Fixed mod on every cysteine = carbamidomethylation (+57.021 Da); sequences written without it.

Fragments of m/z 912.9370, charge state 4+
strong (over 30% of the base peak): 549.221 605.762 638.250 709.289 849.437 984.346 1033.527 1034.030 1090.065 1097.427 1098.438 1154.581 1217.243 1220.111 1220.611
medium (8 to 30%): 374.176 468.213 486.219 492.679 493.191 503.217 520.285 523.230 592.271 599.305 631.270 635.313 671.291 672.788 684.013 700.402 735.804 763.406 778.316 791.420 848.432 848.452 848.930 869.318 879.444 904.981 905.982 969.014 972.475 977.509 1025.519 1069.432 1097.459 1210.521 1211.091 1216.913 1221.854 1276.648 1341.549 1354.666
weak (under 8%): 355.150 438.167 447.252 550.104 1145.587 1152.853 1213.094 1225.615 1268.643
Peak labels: b9+ = 984.346 | y20++ M+1 = 1220.611 | y17++ M+1 = 1034.030 | y19++ = 1154.581 | b10+ M+1 = 1098.438 | y18++ = 1090.065 | b10++ = 549.221 | b11++ = 605.762 | b7+ = 709.289 | b10+ = 1097.427 | b6+ = 638.250 | y17++ = 1033.527 | precursor+++ M+1 = 1217.243 | y20++ = 1220.111 | b11+ = 1210.521 | y4+ = 520.285 | b9++ = 492.679 | b8+ = 869.318 | y21++ = 1276.648 | y16++ = 969.014 | b13++ = 735.804 | internal-LME = 374.176 | y15++ = 904.981 | y8+ = 977.509 | b5+ = 523.230 | y5+ = 635.313 | b12++ = 671.291 | y14++ = 848.432 | y6+ = 763.406 | internal-MEIE = 503.217 | precursor+++ = 1216.913 | y20-H2O++ = 1211.091 | y11+ = 1354.666 | internal-EQLD = 486.219 | a10+ = 1069.432 | b12+ = 1341.549 | b7++ = 355.150 | y10+ = 1225.615 | y19-H2O++ = 1145.587
Proposed sequence: HNAEADACDLLMEIEQLDLIETFVDKDTFPR (prob. 99%)
Elemental formula: C158H246N40O55S2 | Calculated monoisotopic mass: 3647.7124 Da | Backbone bonds with an ion: 19 of 30 | Precursor neutral mass: 3647.719 Da

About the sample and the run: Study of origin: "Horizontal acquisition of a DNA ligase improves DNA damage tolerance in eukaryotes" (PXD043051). The sample was obtained from Adineta vaga. For digestion, trypsin was used. The instrument in this experiment was timsTOF Pro.